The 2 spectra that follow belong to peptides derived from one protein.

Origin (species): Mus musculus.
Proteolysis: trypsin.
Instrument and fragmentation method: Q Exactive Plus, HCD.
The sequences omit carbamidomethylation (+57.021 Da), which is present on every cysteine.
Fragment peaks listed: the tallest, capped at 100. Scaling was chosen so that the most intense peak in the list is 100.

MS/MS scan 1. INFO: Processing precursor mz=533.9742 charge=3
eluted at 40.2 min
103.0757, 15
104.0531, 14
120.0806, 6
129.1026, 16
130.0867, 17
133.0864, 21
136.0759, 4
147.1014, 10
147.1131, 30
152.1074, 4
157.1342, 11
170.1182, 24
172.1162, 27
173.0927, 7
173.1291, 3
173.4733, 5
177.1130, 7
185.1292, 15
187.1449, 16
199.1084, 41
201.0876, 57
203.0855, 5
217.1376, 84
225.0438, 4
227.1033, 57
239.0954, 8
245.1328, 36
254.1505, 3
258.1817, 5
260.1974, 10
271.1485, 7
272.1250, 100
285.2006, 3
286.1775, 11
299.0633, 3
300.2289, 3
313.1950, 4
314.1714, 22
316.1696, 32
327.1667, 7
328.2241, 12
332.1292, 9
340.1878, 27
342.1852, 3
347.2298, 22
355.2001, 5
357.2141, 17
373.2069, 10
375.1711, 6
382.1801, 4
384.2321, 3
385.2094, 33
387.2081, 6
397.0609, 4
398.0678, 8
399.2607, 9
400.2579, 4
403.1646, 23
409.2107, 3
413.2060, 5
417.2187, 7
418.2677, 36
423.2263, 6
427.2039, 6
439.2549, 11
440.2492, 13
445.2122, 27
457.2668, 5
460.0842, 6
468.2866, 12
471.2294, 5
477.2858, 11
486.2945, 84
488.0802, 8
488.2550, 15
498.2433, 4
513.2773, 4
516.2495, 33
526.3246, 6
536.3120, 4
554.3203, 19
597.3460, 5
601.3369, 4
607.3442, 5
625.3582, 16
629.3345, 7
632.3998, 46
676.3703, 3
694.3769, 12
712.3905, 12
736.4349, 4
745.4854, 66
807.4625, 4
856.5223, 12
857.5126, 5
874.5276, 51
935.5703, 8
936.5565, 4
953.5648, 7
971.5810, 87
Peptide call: MIAEAIPELK(+86.04)ASIK
ID confidence: fairly confident
Could also be: none close
Assigned peaks:
104.05  imm M
129.10  y1-H2O
130.09  y1-NH3
147.11  y1
157.13  internal-IA-CO
173.09  internal-AE-CO
185.13  internal-IA
199.11  internal-PE-CO
201.09  internal-AE
217.14  a2
227.10  internal-PE
245.13  b2
258.18  internal-K(+86.04)A-CO
260.20  y2
272.13  internal-AEA
286.18  internal-K(+86.04)A
300.23  internal-LK(+86.04)-CO
314.17  internal-IAE
316.17  b3
328.22  internal-LK(+86.04)
340.19  internal-IPE
347.23  y3
355.20  internal-K(+86.04)AS-H2O
373.21  internal-K(+86.04)AS
385.21  internal-IAEA
399.26  internal-LK(+86.04)A
400.26  y4-H2O
417.22  a4
418.27  y4
427.20  b4-H2O
439.25  internal-ELK(+86.04)-H2O
445.21  b4
457.27  internal-ELK(+86.04)
477.29  y8-H2O++
486.29  y8++
488.26  a5
498.24  b5-H2O
516.25  b5
554.32  internal-PELK(+86.04)
601.34  a6
625.36  internal-PELK(+86.04)A
629.33  b6
632.40  y5
712.39  internal-PELK(+86.04)AS
745.49  y6
856.52  y7-H2O
874.53  y7
953.56  y8-H2O
971.58  y8

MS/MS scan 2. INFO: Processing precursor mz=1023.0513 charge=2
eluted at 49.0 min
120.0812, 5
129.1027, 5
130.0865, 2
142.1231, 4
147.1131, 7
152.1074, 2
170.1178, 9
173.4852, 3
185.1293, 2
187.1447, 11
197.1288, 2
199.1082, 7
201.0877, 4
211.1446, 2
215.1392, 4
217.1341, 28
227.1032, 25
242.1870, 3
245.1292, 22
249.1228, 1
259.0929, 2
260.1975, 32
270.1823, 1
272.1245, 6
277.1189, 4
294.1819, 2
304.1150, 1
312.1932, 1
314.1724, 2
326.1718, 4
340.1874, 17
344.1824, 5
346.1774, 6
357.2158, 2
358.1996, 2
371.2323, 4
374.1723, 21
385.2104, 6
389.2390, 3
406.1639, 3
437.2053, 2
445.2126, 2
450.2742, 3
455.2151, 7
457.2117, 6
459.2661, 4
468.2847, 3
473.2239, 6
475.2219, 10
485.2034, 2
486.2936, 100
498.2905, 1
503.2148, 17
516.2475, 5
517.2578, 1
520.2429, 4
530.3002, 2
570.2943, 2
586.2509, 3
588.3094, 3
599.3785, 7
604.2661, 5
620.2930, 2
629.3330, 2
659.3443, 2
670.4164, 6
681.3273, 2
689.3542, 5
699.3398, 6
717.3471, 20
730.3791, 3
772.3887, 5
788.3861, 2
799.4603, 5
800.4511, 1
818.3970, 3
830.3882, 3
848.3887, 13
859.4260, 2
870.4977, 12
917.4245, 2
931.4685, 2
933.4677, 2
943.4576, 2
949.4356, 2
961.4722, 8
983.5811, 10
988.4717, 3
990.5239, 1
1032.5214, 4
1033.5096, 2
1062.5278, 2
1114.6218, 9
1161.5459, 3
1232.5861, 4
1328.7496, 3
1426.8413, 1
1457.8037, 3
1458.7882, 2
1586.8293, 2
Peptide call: ITPFEEK(+86.04)MIAEAIPELK
ID confidence: fairly confident
Could also be: none close
Assigned peaks:
120.08  imm F
129.10  y1-H2O
130.09  y1-NH3
147.11  y1
185.13  internal-IA
187.14  a2
197.13  b2-H2O
199.11  internal-TP
201.09  internal-AE
211.14  internal-IP
215.14  b2
217.13  internal-PF-CO
227.10  internal-PE
242.19  y2-H2O
245.13  internal-PF
249.12  internal-FE-CO
259.09  internal-EE
260.20  y2
272.12  internal-AEA
277.12  internal-FE
294.18  b3-H2O
312.19  b3
314.17  internal-IAE
326.17  internal-EK(+86.04)-H2O
340.19  internal-IPE
344.18  internal-EK(+86.04)
346.18  internal-TPF
371.23  y3-H2O
374.17  internal-PFE
385.21  internal-IAEA
389.24  y3
406.16  internal-FEE
445.21  internal-MIAE
455.22  internal-EEK(+86.04)-H2O
457.21  internal-EK(+86.04)M-H2O
459.27  b4
468.28  y4-H2O
473.22  internal-EEK(+86.04)
475.22  internal-EK(+86.04)M
486.29  y4
503.21  internal-PFEE
530.30  internal-K(+86.04)MIA
570.29  b5-H2O
588.31  b5
599.38  y5
604.27  internal-EEK(+86.04)M
620.29  internal-FEEK(+86.04)
670.42  y6
689.35  a6
699.34  b6-H2O
717.35  b6
799.46  y7
848.39  internal-PFEEK(+86.04)M
870.50  y8
983.58  y9
1062.53  b8
1114.62  y10
1328.75  y11
1457.80  y12
1586.83  y13

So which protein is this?
Malate dehydrogenase, mitochondrial (Mdh2, P08249).

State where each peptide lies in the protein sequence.
ITPFEEKMIAEAIPELK (308-324), MIAEAIPELKASIK (315-328).

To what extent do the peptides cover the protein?
21 out of 338 residues (6%).